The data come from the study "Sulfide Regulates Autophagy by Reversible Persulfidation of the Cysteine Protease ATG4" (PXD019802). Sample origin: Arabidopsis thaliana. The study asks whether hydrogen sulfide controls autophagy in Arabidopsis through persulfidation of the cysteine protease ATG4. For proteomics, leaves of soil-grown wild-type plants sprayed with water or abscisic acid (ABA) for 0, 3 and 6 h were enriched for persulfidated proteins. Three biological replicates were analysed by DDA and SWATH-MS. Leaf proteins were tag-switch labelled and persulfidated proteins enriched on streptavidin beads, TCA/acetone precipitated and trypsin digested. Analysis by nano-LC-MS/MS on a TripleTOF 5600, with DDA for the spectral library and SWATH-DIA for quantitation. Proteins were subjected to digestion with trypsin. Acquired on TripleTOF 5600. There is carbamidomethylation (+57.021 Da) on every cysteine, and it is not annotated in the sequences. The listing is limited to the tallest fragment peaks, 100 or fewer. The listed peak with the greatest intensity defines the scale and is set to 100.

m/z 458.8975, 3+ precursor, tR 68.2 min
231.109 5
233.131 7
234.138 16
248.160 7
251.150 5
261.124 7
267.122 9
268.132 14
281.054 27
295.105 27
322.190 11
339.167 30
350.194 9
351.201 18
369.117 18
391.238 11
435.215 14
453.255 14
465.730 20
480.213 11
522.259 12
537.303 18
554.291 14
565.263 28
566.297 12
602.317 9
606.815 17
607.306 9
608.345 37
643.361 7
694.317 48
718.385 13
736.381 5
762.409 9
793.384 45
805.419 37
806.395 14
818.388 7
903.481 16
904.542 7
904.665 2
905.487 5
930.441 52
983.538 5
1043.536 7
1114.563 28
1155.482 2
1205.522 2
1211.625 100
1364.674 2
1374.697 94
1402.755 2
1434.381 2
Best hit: YPALHVEENFR 99%
Calculated monoisotopic mass: 1373.6728 Da; Mass error: -1.5 ppm; Bond coverage: 8 of 10; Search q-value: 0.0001; Residues the ladder does not order: E8-N9, F10-R11
Fragment assignments: 322.190 [y2] | 565.263 [y4] | 694.317 [y5] | 793.384 [y6] | 930.441 [y7] | 465.730 [y7^2] | 1043.536 [y8] | 522.259 [y8^2] | 1114.563 [y9] | 1211.625 [y10] | 261.124 [b2] | 233.131 [a2]